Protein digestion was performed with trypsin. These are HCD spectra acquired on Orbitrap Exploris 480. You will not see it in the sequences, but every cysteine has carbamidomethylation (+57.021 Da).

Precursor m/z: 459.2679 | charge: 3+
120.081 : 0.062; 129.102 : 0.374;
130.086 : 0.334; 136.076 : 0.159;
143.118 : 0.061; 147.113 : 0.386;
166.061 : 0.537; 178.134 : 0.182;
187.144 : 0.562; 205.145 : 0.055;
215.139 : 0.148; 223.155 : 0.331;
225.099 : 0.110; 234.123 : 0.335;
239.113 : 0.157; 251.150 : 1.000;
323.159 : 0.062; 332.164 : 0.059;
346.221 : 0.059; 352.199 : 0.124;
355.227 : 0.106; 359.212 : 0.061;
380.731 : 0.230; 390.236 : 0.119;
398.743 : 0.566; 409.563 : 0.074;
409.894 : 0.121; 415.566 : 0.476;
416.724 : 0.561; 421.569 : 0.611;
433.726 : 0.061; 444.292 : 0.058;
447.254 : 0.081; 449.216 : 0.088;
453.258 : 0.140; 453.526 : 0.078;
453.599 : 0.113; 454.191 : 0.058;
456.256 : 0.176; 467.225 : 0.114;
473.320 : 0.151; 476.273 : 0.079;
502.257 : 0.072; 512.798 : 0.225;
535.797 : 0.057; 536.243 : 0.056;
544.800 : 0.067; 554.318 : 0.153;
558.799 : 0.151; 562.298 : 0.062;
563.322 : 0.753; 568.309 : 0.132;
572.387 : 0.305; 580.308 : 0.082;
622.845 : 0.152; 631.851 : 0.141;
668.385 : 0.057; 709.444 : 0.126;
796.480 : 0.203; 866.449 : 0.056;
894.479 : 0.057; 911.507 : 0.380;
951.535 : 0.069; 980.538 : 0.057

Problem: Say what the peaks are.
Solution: 129.102 -> y1-H2O, 130.086 -> y1-NH3, 147.113 -> y1, 187.144 -> int. TL-CO, 215.139 -> int. TL, 223.155 -> a2, 225.099 -> int. SH, 239.113 -> int. HT, 251.150 -> b2, 352.199 -> b3, 355.227 -> y6 2+, 398.743 -> y7 2+, 421.569 -> y11 3+, 447.254 -> y8-H2O 2+, 453.258 -> p-H2O 3+, 456.256 -> y8 2+, 467.225 -> int. HTLD, 473.320 -> y4, 512.798 -> y9 2+, 554.318 -> y10-H2O 2+, 558.799 -> b10 2+, 562.298 -> b5-H2O, 563.322 -> y10 2+, 572.387 -> y5, 580.308 -> b5, 622.845 -> y11-H2O 2+, 631.851 -> y11 2+, 709.444 -> y6, 796.480 -> y7, 894.479 -> y8-NH3, 911.507 -> y8

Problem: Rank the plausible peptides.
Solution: LHTLDSHVRGIK, high, 90%